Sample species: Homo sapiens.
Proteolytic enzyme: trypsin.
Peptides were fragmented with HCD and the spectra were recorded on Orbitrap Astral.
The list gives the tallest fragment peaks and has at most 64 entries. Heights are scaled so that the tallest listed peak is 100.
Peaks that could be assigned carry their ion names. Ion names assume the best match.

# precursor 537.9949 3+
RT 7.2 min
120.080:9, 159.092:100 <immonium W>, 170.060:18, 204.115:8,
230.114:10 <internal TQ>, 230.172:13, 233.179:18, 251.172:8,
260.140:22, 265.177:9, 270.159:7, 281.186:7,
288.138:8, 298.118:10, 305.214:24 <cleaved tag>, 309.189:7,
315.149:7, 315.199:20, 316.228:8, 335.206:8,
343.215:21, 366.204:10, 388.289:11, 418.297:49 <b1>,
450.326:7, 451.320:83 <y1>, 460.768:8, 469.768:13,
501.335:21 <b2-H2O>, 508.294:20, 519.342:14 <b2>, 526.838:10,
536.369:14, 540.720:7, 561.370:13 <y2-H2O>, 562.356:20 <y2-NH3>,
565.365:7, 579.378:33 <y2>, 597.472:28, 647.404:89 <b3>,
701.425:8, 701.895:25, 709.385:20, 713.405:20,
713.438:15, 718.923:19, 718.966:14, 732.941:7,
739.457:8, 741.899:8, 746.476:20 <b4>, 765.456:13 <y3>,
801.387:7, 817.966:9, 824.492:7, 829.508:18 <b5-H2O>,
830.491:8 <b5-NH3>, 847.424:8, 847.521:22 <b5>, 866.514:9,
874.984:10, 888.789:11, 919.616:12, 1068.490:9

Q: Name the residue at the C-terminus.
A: K, lysine.

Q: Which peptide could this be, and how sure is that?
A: [+304.2071]-ITQVTWQK[+304.2071] - 99%

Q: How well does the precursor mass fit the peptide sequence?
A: Theoretical m/z = 537.9953, thus error = -0.8 ppm.

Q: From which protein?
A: Nectin-1 (NECTIN1, Q15223), residues 62 to 69.